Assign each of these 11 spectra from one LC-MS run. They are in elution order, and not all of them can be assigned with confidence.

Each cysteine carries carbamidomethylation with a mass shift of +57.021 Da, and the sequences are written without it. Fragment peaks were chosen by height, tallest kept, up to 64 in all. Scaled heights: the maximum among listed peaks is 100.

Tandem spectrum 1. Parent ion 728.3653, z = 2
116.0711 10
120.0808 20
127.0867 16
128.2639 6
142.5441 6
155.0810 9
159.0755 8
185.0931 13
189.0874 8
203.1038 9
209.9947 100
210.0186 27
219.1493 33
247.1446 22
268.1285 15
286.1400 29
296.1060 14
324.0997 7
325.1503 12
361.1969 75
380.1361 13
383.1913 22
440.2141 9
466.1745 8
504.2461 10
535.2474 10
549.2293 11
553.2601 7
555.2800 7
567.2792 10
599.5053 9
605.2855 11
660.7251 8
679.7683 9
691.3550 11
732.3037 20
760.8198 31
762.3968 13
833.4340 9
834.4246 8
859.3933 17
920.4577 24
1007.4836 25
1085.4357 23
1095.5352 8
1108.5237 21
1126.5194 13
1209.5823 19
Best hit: VFTTSSAASKDWR (prob. 99%)
PTMs: none
Calculated monoisotopic mass: 1454.7154 Da
Intensity explained: 36%
Backbone bonds with an ion: 8 of 12
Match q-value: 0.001
Measured neutral mass: 1454.716 Da
Annotation:
116.0711 10 ?
120.0808 20 immonium F
127.0867 16 ?
128.2639 6 ?
142.5441 6 ?
155.0810 9 ?
159.0755 8 ?
185.0931 13 ?
189.0874 8 ?
203.1038 9 ?
209.9947 100 ?
210.0186 27 ?
219.1493 33 a2
247.1446 22 b2
268.1285 15 ?
286.1400 29 ?
296.1060 14 ?
324.0997 7 ?
325.1503 12 ?
361.1969 75 y2
380.1361 13 ?
383.1913 22 ?
440.2141 9 ?
466.1745 8 ?
504.2461 10 y9²⁺
535.2474 10 ?
549.2293 11 ?
553.2601 7 ?
555.2800 7 ?
567.2792 10 ?
599.5053 9 ?
605.2855 11 y11²⁺
660.7251 8 ?
679.7683 9 ?
691.3550 11 y5
732.3037 20 ?
760.8198 31 ?
762.3968 13 y6
833.4340 9 y7
834.4246 8 ?
859.3933 17 ?
920.4577 24 y8
1007.4836 25 y9
1085.4357 23 ?
1095.5352 8 b11
1108.5237 21 y10
1126.5194 13 ?
1209.5823 19 y11

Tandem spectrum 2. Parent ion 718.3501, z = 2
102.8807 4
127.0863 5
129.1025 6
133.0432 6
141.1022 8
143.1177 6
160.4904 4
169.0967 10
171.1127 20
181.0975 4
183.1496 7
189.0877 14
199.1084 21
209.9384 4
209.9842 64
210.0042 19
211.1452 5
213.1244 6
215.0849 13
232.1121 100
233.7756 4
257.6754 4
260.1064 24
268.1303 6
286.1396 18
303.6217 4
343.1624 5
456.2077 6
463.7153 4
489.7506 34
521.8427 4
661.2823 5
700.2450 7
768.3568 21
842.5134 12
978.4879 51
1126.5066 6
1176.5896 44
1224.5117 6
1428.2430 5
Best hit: CVPTPITCSSSVK (prob. 90%)
PTMs: only the fixed ones
Calculated monoisotopic mass: 1434.6847 Da
Intensity explained: 57%
Backbone bonds with an ion: 3 of 12
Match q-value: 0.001
Measured neutral mass: 1434.686 Da
Annotation:
102.8807 4 ?
127.0863 5 ?
129.1025 6 y1-H2O
133.0432 6 a1
141.1022 8 ?
143.1177 6 ?
160.4904 4 ?
169.0967 10 ?
171.1127 20 internal-PT-CO
181.0975 4 internal-PT-H2O
183.1496 7 internal-PI-CO
189.0877 14 ?
199.1084 21 internal-PT
209.9384 4 ?
209.9842 64 ?
210.0042 19 ?
211.1452 5 internal-PI
213.1244 6 ?
215.0849 13 ?
232.1121 100 a2
233.7756 4 ?
257.6754 4 ?
260.1064 24 b2
268.1303 6 ?
286.1396 18 ?
303.6217 4 ?
343.1624 5 ?
456.2077 6 ?
463.7153 4 ?
489.7506 34 y9²⁺
521.8427 4 ?
661.2823 5 ?
700.2450 7 ?
768.3568 21 y7
842.5134 12 ?
978.4879 51 y9
1126.5066 6 ?
1176.5896 44 y11
1224.5117 6 ?
1428.2430 5 ?

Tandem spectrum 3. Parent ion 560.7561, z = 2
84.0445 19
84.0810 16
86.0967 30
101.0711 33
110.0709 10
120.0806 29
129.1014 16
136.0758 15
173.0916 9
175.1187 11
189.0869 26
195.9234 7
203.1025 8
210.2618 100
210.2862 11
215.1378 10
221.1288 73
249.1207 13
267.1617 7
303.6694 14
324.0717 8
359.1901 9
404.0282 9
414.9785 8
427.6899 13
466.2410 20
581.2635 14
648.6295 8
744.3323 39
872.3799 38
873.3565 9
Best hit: TFQYDQYR (prob. 99%)
PTMs: none
Calculated monoisotopic mass: 1119.4985 Da
Intensity explained: 50%
Backbone bonds with an ion: 5 of 7
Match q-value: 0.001
Measured neutral mass: 1119.498 Da
Annotation:
84.0445 19 immonium Q-NH3
84.0810 16 ?
86.0967 30 ?
101.0711 33 immonium Q
110.0709 10 ?
120.0806 29 immonium F
129.1014 16 ?
136.0758 15 immonium Y
173.0916 9 ?
175.1187 11 y1
189.0869 26 ?
195.9234 7 ?
203.1025 8 ?
210.2618 100 ?
210.2862 11 ?
215.1378 10 ?
221.1288 73 a2
249.1207 13 b2
267.1617 7 ?
303.6694 14 ?
324.0717 8 ?
359.1901 9 ?
404.0282 9 ?
414.9785 8 ?
427.6899 13 y6-H2O²⁺
466.2410 20 y3
581.2635 14 y4
648.6295 8 ?
744.3323 39 y5
872.3799 38 y6
873.3565 9 ?

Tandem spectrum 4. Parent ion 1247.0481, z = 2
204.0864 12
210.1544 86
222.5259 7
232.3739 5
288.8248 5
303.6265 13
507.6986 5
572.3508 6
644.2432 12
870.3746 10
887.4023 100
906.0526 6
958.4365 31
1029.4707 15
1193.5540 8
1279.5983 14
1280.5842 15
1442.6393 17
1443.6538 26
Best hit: VSCTQGGM[+15.9949]TIYSYAAPGCTNNPK (prob. 60%); something else (prob. 40%)
Measured neutral mass: 2492.082 Da
Annotation:
204.0864 12 ?
210.1544 86 ?
222.5259 7 ?
232.3739 5 ?
288.8248 5 ?
303.6265 13 ?
507.6986 5 ?
572.3508 6 ?
644.2432 12 internal-PGCTNN
870.3746 10 y8-NH3
887.4023 100 y8
906.0526 6 ?
958.4365 31 y9
1029.4707 15 y10
1193.5540 8 ?
1279.5983 14 y12
1280.5842 15 ?
1442.6393 17 y13
1443.6538 26 y13 iso1

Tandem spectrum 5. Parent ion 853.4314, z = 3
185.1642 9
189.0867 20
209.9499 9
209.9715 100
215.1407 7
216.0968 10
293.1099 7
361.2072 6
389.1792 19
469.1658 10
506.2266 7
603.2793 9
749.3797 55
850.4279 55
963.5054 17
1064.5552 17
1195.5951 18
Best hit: IVNKVNSTAGSYEMTITPYQVDK (prob. 90%)
PTMs: none
Calculated monoisotopic mass: 2557.2734 Da
Intensity explained: 62%
Backbone bonds with an ion: 6 of 22
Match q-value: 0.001
Measured neutral mass: 2557.272 Da
Annotation:
185.1642 9 a2
189.0867 20 internal-ST
209.9499 9 ?
209.9715 100 ?
215.1407 7 ?
216.0968 10 internal-AGS
293.1099 7 internal-YE
361.2072 6 y3
389.1792 19 internal-PYQ
469.1658 10 ?
506.2266 7 ?
603.2793 9 ?
749.3797 55 y6
850.4279 55 y7
963.5054 17 y8
1064.5552 17 y9
1195.5951 18 y10

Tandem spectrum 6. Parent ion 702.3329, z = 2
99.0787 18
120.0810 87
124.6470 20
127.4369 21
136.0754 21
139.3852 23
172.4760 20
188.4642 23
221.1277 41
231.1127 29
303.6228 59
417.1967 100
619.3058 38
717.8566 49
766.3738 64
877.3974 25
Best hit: FTFNQFGAQDTK (prob. 60%); something else (prob. 40%)
Measured neutral mass: 1402.651 Da
Annotation:
99.0787 18 ?
120.0810 87 immonium F
124.6470 20 ?
127.4369 21 ?
136.0754 21 ?
139.3852 23 ?
172.4760 20 ?
188.4642 23 ?
221.1277 41 a2
231.1127 29 b2-H2O
303.6228 59 ?
417.1967 100 ?
619.3058 38 y6
717.8566 49 ?
766.3738 64 y7
877.3974 25 y8-NH3

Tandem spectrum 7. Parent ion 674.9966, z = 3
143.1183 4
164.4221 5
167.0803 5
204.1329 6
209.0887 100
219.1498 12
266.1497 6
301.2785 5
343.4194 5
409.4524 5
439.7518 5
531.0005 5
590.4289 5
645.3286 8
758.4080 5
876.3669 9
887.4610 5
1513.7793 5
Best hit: FVPSVESGMTTEINNNVGK (prob. 90%)
PTMs: none
Calculated monoisotopic mass: 2021.9728 Da
Intensity explained: 21%
Backbone bonds with an ion: 5 of 18
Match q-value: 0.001
Measured neutral mass: 2021.968 Da
Annotation:
143.1183 4 ?
164.4221 5 ?
167.0803 5 ?
204.1329 6 y2
209.0887 100 ?
219.1498 12 a2
266.1497 6 y5²⁺
301.2785 5 ?
343.4194 5 ?
409.4524 5 ?
439.7518 5 ?
531.0005 5 ?
590.4289 5 ?
645.3286 8 y6
758.4080 5 y7
876.3669 9 ?
887.4610 5 y8
1513.7793 5 ?

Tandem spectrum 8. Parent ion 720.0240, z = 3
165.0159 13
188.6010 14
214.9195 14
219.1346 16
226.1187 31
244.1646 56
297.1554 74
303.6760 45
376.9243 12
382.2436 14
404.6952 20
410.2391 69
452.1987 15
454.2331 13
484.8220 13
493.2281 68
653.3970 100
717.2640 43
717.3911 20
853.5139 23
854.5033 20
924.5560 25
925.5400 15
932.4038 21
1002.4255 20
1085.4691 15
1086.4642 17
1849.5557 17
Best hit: DKDNQCGIATMASIPQAIPK (prob. 90%)
PTMs: only the fixed ones
Calculated monoisotopic mass: 2157.0558 Da
Intensity explained: 52%
Backbone bonds with an ion: 5 of 19
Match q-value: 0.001
Measured neutral mass: 2157.050 Da
Annotation:
165.0159 13 ?
188.6010 14 ?
214.9195 14 ?
219.1346 16 ?
226.1187 31 b2-H2O
244.1646 56 y2
297.1554 74 internal-PQA
303.6760 45 ?
376.9243 12 ?
382.2436 14 ?
404.6952 20 ?
410.2391 69 internal-IPQA
452.1987 15 ?
454.2331 13 ?
484.8220 13 ?
493.2281 68 ?
653.3970 100 y6
717.2640 43 ?
717.3911 20 ?
853.5139 23 y8
854.5033 20 ?
924.5560 25 y9
925.5400 15 ?
932.4038 21 ?
1002.4255 20 b9
1085.4691 15 b10-H2O
1086.4642 17 b10-NH3
1849.5557 17 ?

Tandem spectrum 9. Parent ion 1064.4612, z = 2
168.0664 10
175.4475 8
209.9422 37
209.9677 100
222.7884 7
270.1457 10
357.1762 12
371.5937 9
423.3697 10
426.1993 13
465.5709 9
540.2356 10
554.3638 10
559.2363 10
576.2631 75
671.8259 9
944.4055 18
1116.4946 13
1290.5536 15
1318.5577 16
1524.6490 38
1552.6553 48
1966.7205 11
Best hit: DRNNNCGIATMASFPTASSN (prob. 60%); something else (prob. 40%)
Measured neutral mass: 2126.908 Da
Annotation:
168.0664 10 ?
175.4475 8 ?
209.9422 37 ?
209.9677 100 ?
222.7884 7 ?
270.1457 10 internal-PTA
357.1762 12 internal-PTAS
371.5937 9 ?
423.3697 10 ?
426.1993 13 ?
465.5709 9 ?
540.2356 10 ?
554.3638 10 ?
559.2363 10 y6-NH3
576.2631 75 y6
671.8259 9 ?
944.4055 18 b8
1116.4946 13 b10
1290.5536 15 ?
1318.5577 16 b12
1524.6490 38 ?
1552.6553 48 b14
1966.7205 11 ?

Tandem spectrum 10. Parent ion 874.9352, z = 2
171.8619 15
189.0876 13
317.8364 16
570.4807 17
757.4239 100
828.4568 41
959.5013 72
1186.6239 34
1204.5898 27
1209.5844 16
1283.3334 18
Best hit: TSSWTNLMAPSSITPR (prob. 90%)
PTMs: none
Calculated monoisotopic mass: 1747.8563 Da
Intensity explained: 70%
Backbone bonds with an ion: 5 of 15
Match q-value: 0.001
Measured neutral mass: 1747.856 Da
Annotation:
171.8619 15 ?
189.0876 13 b2
317.8364 16 ?
570.4807 17 ?
757.4239 100 y7
828.4568 41 y8
959.5013 72 y9
1186.6239 34 y11
1204.5898 27 ?
1209.5844 16 ?
1283.3334 18 ?

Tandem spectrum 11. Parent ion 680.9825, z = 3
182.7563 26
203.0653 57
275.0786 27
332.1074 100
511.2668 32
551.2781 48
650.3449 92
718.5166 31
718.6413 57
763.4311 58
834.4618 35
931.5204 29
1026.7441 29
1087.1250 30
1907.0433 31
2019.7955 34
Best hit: SDEITCNLCNAIVGFAEK (prob. 90%)
PTMs: only the fixed ones
Calculated monoisotopic mass: 2039.9292 Da
Intensity explained: 58%
Backbone bonds with an ion: 6 of 17
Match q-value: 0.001
Measured neutral mass: 2039.926 Da
Annotation:
182.7563 26 ?
203.0653 57 b2
275.0786 27 internal-CN
332.1074 100 b3
511.2668 32 ?
551.2781 48 y5
650.3449 92 y6
718.5166 31 ?
718.6413 57 ?
763.4311 58 y7
834.4618 35 y8
931.5204 29 ?
1026.7441 29 ?
1087.1250 30 ?
1907.0433 31 ?
2019.7955 34 ?

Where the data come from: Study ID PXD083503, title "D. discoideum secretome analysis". Sample organism: Dictyostelium discoideum. Conditions of this sample: material: culture supernatant (secretome); treatment: starvation; time: 6 h; medium: phosphate buffer-sorbitol with 100 µM CaCl2. Digestion: trypsin. Run on Q Exactive.